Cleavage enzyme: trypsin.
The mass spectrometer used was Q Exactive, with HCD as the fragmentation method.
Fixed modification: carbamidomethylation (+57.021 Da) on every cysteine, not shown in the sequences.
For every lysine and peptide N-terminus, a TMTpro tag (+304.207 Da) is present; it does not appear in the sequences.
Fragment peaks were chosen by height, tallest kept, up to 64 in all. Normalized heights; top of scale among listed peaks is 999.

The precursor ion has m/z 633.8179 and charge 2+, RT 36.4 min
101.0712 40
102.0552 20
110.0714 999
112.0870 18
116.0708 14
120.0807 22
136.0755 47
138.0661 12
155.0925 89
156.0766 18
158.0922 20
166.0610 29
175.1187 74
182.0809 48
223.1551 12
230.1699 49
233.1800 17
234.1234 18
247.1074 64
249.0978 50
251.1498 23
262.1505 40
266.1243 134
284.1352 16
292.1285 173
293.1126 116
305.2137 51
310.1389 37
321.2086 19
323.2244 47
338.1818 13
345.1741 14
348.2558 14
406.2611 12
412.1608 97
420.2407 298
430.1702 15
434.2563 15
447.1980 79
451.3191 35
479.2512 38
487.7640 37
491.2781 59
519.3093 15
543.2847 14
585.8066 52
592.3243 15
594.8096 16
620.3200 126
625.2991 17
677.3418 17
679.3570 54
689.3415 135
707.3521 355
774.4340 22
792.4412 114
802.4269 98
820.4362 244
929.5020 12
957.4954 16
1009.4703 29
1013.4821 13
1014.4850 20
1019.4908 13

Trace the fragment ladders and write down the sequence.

The neutral mass is 1265.621 Da for the 2+ precursor at m/z 633.8179.

Reading from the C-terminal end, the y series starts at water plus a proton (19.018):
y1 182.0809: +163.0631 = Y
y2 310.1389: +128.0580 = Q
y3 447.1980: +137.0591 = H
Remaining mass between the last y ion and MH+: 819.43 = unidentified residues

Stepping through the b ions from the N-terminus, beginning from a proton (1.007):
b1 420.2407: +419.2334 = D with the terminal +304.21
b2 491.2781: +71.0374 = A
b3 620.3200: +129.0419 = E
b4 707.3521: +87.0321 = S
b5 820.4362: +113.0841 = L/I
b6 957.4954: +137.0592 = H
Beyond the last b ion, up to the whole peptide (MH+, less water): 291.12 = perhaps Q + Y (order unknown)

Matched peptide: DAESIHQY. Calculated mass: 1265.621 Da. These steps cannot tell L from I.

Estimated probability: 99%
Assignments:
ion	m/z
imm(H)	110.0714
b_4	707.3521
b_1	420.2407
b_5	820.4362
y_2-H2O	292.1285
b_4-H2O	689.3415
int(HQ)	266.1243
b_3	620.3200
y_2-NH3	293.1126
a_5	792.4412
b_5-H2O	802.4269
y_3	447.1980
b_2	491.2781
a_4	679.3570
tag ion	305.2137
y_1	182.0809
imm(Y)	136.0755
imm(Q)	101.0712
b_6 2+	479.2512
y_2	310.1389
int(IH)	251.1498
imm(E)	102.0552
parent-NH3 2+	625.2991
b_6	957.4954
y_3-NH3	430.1702
a_3	592.3243
b_7 2+	543.2847
int(SIH)	338.1818
a_6	929.5020
int(IH-CO)	223.1551